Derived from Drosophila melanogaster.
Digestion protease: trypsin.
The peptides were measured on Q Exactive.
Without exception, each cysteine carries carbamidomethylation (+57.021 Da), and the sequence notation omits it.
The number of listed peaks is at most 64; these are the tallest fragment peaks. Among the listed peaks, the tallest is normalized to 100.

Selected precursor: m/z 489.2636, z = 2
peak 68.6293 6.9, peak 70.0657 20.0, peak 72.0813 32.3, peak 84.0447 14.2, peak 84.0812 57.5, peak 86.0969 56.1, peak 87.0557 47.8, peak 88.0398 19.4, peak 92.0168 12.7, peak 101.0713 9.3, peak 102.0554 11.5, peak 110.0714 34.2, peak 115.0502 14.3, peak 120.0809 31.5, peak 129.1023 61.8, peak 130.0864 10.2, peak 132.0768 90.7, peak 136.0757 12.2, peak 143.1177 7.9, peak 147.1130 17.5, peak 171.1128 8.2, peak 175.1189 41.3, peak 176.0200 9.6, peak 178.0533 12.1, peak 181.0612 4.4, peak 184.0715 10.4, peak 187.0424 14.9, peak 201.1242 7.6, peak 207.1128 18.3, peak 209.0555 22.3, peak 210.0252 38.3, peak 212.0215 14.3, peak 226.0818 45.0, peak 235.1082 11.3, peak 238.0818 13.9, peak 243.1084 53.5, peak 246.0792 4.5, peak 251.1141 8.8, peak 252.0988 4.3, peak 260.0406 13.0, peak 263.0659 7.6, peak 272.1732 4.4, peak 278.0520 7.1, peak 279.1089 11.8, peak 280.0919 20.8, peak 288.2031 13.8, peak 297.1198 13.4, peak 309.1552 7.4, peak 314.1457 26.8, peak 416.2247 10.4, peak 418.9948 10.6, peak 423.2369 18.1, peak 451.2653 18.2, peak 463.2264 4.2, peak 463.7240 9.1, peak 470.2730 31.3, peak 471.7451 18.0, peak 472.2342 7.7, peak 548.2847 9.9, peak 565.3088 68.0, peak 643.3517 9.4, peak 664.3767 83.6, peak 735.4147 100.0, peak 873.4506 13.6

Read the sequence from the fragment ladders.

The precursor ion at m/z 489.2636 carries charge 2+, so its neutral mass is 976.513 Da.

Starting from water plus a proton (19.018), the y series reads from the C-terminus:
y1 175.1189: +156.1011 = R
y2 288.2031: +113.0842 = L/I
y3 451.2653: +163.0622 = Y
y4 565.3088: +114.0435 = N
y5 664.3767: +99.0679 = V
y6 735.4147: +71.0380 = A
Remainder from the last y ion to MH+: 242.11 = possibly N + Q

b-ion ladder, read starting at the N-terminus, from a single proton (1.007):
b2 243.1084: +242.1011 = possibly N + Q
b3 314.1457: +71.0373 = A

Result: {242.1011}AVNYLR, incomplete where a mass is shown. Mass does not tell L from I, so L stands for either.

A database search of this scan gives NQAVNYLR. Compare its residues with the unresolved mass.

NQ weighs 242.102, for the gap of 242.1011.
The peptide's calculated mass is 976.509 Da.

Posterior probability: 99%
Labelled peaks: y6 at 735.4147 | y5 at 664.3767 | y4 at 565.3088 | immonium L/I at 86.0969 | b2 at 243.1084 | a1 at 87.0557 | b2-NH3 at 226.0818 | y1 at 175.1189 | immonium V at 72.0813 | b3 at 314.1457 | y3 at 451.2653 | immonium Q-NH3 at 84.0447 | y2 at 288.2031 | b3-NH3 at 297.1198 | immonium Y at 136.0757 | y4-NH3 at 548.2847 | immonium Q at 101.0713 | internal AV at 171.1128 | internal AV-CO at 143.1177